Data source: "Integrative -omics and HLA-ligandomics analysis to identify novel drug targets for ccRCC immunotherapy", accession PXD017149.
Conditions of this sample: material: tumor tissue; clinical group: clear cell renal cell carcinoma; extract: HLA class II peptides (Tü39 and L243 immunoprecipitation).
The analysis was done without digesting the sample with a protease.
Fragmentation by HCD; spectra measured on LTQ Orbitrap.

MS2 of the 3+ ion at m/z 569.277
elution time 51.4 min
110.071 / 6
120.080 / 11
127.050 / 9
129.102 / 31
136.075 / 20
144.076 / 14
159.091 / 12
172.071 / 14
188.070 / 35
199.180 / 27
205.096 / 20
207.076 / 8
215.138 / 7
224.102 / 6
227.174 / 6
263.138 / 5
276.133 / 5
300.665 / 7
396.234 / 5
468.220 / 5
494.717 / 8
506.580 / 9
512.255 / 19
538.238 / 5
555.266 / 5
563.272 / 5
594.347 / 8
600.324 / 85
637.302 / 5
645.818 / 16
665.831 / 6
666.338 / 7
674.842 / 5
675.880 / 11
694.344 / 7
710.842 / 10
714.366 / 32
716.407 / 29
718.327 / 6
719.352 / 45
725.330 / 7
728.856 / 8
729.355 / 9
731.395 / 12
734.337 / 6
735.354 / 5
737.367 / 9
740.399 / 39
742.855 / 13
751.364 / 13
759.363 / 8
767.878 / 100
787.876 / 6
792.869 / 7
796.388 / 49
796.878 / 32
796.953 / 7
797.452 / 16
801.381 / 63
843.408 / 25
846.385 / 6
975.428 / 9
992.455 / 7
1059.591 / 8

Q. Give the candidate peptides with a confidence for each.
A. NGPFRYQENPRAAW (confidence 99%)

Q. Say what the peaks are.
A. y(1)+ = 205.096, y(2)+ = 276.133, y(5)+ = 600.324, y(5)++ = 300.665, y(6)+ = 714.366, y(7)+ = 843.408, y(10)++ = 645.818, y(11)++ = 719.352, y(12)++ = 767.878, y(12)+++ = 512.255, y(13)++ = 796.388, b(2)+ = 172.071, b(6)+ = 735.354, b(8)+ = 992.455, b(13)++ = 751.364, y(10)-NH3++ = 637.302, y(11)-NH3++ = 710.842, y(12)-NH3++ = 759.363, y(13)-NH3++ = 787.876, b(5)-NH3+ = 555.266, b(6)-NH3+ = 718.327, b(7)-NH3+ = 846.385, b(8)-NH3+ = 975.428, b(13)-NH3++ = 742.855, a(2)+ = 144.076, p-H2O+++ = 563.272, internal PRAA = 396.234, immonium F = 120.080, immonium Y = 136.075, immonium W = 159.091